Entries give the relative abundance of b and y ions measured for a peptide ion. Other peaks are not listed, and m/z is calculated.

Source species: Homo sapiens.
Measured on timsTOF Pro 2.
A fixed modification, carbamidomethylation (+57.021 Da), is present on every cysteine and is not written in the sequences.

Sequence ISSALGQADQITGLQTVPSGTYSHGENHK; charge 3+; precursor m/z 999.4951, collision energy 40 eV
mz:359.193 int:57 = b4
mz:398.215 int:72 = y3
mz:472.277 int:89 = b5
mz:584.279 int:46 = y5
mz:657.297 int:75 = y12++
mz:657.357 int:67 = b7
mz:706.831 int:100 = y13++
mz:728.394 int:59 = b8
mz:821.384 int:61 = y15++
mz:843.421 int:34 = b9
mz:906.437 int:30 = y17++
mz:956.961 int:82 = y18++
mz:971.479 int:52 = b10
mz:1084.563 int:57 = b11
mz:1135.046 int:88 = y21++
mz:1216.534 int:61 = y11
mz:1263.104 int:66 = y24++
mz:1313.587 int:33 = y12
mz:1319.646 int:5 = y25++
mz:1513.703 int:34 = y14

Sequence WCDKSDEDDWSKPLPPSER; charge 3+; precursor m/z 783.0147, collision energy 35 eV
mz:585.299 int:22 = y5
mz:776.804 int:80 = b12++
mz:795.436 int:93 = y7
mz:923.531 int:40 = y8
mz:1000.963 int:97 = y17++
mz:1036.368 int:100 = b8
mz:1424.506 int:75 = b11

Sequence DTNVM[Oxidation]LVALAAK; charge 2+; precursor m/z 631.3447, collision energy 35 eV
mz:218.150 int:91 = y2
mz:289.187 int:91 = y3
mz:331.125 int:62 = b3
mz:402.271 int:74 = y4
mz:430.193 int:62 = b4
mz:473.308 int:77 = y5
mz:572.377 int:69 = y6
mz:577.229 int:80 = b5
mz:685.461 int:68 = y7
mz:690.313 int:90 = b6
mz:789.381 int:49 = b7
mz:832.496 int:100 = y8
mz:931.565 int:45 = y9
mz:973.502 int:40 = b9
mz:1045.607 int:45 = y10

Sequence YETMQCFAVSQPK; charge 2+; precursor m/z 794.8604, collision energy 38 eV
mz:394.161 int:55 = b3
mz:459.256 int:40 = y4
mz:558.325 int:55 = y5
mz:629.362 int:42 = y6
mz:653.260 int:19 = b5
mz:776.430 int:35 = y7
mz:936.461 int:43 = y8
mz:1031.396 int:41 = b8
mz:1064.519 int:34 = y9
mz:1130.464 int:16 = b9
mz:1195.560 int:13 = y10
mz:1296.608 int:100 = y11

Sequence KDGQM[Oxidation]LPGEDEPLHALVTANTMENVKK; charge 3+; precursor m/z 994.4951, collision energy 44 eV
mz:576.245 int:35 = b5
mz:689.329 int:45 = b6
mz:748.402 int:38 = y6
mz:778.417 int:81 = y14++
mz:817.878 int:96 = b15++
mz:874.420 int:100 = b16++
mz:923.954 int:78 = b17++
mz:948.006 int:75 = y17++
mz:1135.578 int:86 = y10
mz:1216.515 int:53 = b11
mz:1234.646 int:51 = y11

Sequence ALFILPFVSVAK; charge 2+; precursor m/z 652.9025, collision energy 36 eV
mz:332.197 int:100 = b3
mz:404.250 int:46 = y4
mz:445.281 int:85 = b4
mz:650.387 int:32 = y6
mz:747.440 int:93 = y7
mz:860.524 int:38 = y8
mz:973.608 int:42 = y9
mz:1120.677 int:62 = y10

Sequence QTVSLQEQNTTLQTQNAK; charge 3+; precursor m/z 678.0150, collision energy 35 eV
mz:230.114 int:25 = b2
mz:329.182 int:11 = b3
mz:332.193 int:10 = y3
mz:345.182 int:19 = y6++
mz:416.214 int:13 = b4
mz:452.248 int:16 = y8++
mz:460.251 int:20 = y4
mz:529.298 int:14 = b5
mz:561.299 int:100 = y5
mz:623.823 int:13 = y11++
mz:657.357 int:26 = b6
mz:689.358 int:26 = y6
mz:752.374 int:17 = y13++
mz:786.399 int:10 = b7
mz:802.442 int:24 = y7
mz:903.489 int:13 = y8
mz:914.458 int:22 = b8
mz:1004.537 int:15 = y9
mz:1028.501 int:10 = b9
mz:1118.580 int:9 = y10
mz:1230.596 int:10 = b11

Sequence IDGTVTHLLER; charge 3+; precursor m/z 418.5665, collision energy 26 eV
mz:384.722 int:45 = y6++
mz:417.246 int:73 = y3
mz:434.256 int:57 = y7++
mz:484.780 int:77 = y8++
mz:513.291 int:3 = y9++
mz:530.330 int:77 = y4
mz:570.804 int:100 = y10++
mz:667.389 int:39 = y5
mz:768.436 int:37 = y6
mz:867.505 int:56 = y7
mz:968.552 int:43 = y8

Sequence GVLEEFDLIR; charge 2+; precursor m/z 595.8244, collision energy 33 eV
mz:270.181 int:61 = b3
mz:399.224 int:72 = b4
mz:401.287 int:67 = y3
mz:516.314 int:33 = y4
mz:663.382 int:66 = y5
mz:792.425 int:58 = y6
mz:903.446 int:35 = b8
mz:921.468 int:100 = y7
mz:1034.552 int:77 = y8

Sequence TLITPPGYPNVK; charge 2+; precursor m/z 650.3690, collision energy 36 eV
mz:215.139 int:40 = b2
mz:328.223 int:34 = b3
mz:429.271 int:42 = b4
mz:457.277 int:100 = y4
mz:526.324 int:34 = b5
mz:620.340 int:37 = y5
mz:677.362 int:37 = y6
mz:774.414 int:87 = y7
mz:871.467 int:99 = y8
mz:972.515 int:33 = y9
mz:1054.557 int:28 = b10
mz:1085.599 int:28 = y10

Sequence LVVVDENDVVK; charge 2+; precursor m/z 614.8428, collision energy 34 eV
mz:213.160 int:39 = b2
mz:312.228 int:35 = b3
mz:345.250 int:42 = y3
mz:460.277 int:35 = y4
mz:574.320 int:22 = y5
mz:703.362 int:10 = y6
mz:818.389 int:100 = y7
mz:917.457 int:42 = y8
mz:1016.526 int:26 = y9
mz:1115.594 int:13 = y10

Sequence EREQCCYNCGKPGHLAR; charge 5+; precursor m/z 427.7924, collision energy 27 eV
mz:359.240 int:30 = y3
mz:418.248 int:90 = y8++
mz:498.264 int:60 = y9++
mz:543.252 int:60 = b4
mz:553.320 int:50 = y5
mz:636.817 int:74 = y11++
mz:650.373 int:100 = y6
mz:703.283 int:45 = b5
mz:716.832 int:55 = y12++
mz:835.490 int:35 = y8
mz:995.520 int:12 = y9

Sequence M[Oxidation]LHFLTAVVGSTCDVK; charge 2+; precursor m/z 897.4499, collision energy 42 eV
mz:246.181 int:75 = y2
mz:398.186 int:100 = b3
mz:545.254 int:65 = b4
mz:622.286 int:51 = y5
mz:658.338 int:68 = b5
mz:759.386 int:81 = b6
mz:766.340 int:39 = y7
mz:830.423 int:88 = b7
mz:865.408 int:23 = y8
mz:929.491 int:17 = b8
mz:964.477 int:55 = y9
mz:1028.560 int:59 = b9
mz:1136.562 int:51 = y11
mz:1172.613 int:53 = b11
mz:1249.646 int:51 = y12

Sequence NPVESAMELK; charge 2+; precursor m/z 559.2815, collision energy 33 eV
mz:260.197 int:57 = y2
mz:311.171 int:78 = b3
mz:389.239 int:73 = y3
mz:520.280 int:80 = y4
mz:591.317 int:62 = y5
mz:678.349 int:75 = y6
mz:807.392 int:100 = y7
mz:906.460 int:54 = y8